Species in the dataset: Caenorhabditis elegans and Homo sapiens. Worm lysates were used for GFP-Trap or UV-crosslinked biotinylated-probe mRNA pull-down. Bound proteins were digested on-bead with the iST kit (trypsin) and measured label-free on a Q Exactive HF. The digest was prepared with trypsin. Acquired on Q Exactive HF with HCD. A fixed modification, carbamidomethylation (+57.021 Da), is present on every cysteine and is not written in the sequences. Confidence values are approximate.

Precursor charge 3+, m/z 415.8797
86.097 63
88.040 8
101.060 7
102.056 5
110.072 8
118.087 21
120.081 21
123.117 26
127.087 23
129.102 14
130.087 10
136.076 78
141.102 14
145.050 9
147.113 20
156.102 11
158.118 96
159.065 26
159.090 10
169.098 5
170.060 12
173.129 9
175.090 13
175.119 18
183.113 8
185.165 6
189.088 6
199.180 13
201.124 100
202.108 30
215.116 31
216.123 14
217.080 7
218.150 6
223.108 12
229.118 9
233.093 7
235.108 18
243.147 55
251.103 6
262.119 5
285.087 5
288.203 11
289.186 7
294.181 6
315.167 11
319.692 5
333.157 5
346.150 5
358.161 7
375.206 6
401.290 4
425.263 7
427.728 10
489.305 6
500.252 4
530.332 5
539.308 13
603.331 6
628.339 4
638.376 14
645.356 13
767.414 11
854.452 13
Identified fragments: 86.097: immonium L/I, 88.040: a1, 102.056: immonium E, 110.072: immonium H, 136.076: immonium Y, 175.119: y1, 201.124: a2, 229.118: b2, 288.203: y2, 319.692: y5²⁺, 375.206: y6-H2O²⁺, 425.263: y3, 427.728: y7²⁺, 500.252: y8-H2O²⁺, 539.308: y4, 638.376: y5, 767.414: y6, 854.452: y7
Top candidate: DIYSEVNHIR [99%]
Theoretical neutral mass: 1244.6149 Da
Protein's organism: Caenorhabditis elegans
Measured neutral mass: 1244.617 Da